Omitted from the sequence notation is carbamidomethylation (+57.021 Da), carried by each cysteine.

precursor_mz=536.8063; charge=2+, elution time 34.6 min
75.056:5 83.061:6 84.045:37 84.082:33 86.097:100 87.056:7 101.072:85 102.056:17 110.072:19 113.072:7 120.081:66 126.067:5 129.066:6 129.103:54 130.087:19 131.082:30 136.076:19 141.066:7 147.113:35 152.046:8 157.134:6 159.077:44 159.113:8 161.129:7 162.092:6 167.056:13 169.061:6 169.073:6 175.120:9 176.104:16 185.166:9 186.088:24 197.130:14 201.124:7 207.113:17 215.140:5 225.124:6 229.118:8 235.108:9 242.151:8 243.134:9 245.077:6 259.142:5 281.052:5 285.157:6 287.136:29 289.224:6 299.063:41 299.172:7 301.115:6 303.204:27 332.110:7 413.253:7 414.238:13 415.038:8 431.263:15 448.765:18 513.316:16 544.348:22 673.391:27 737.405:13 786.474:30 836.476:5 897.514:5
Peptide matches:
  TGQLEIQGVK (prob. 99%)
Modifications: none
Calculated mass: 1071.5924 Da
Error: +5.2 ppm
Matched intensity: 60%
Bond coverage: 7 of 9
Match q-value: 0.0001
Order not shown by the fragments: T1-G2, G8-V9
Interpreted peaks: {"immonium E-H2O": 84.045, "immonium K-NH3": 84.082, "immonium L/I": 86.097, "immonium Q": 101.072, "immonium E": 102.056, "y1-H2O": 129.103, "y1-NH3": 130.087, "a2": 131.082, "b2-H2O": 141.066, "y1": 147.113, "b2": 159.077, "a3": 259.142, "internal-QGV": 285.157, "b3": 287.136, "internal-GQL": 299.172, "y3": 303.204, "y4-H2O": 413.253, "y4-NH3": 414.238, "y4": 431.263, "y8-H2O++": 448.765, "y5": 544.348, "y6": 673.391, "y7": 786.474, "y8-NH3": 897.514}

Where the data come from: Species in the dataset: Candidatus Kuenenia stuttgartensis and Candidatus Brocadia sapporoensis. The sample: material: enrichment culture biomass. Proteins were digested with trypsin. Spectra were acquired by HCD fragmentation; the instrument was Q Exactive.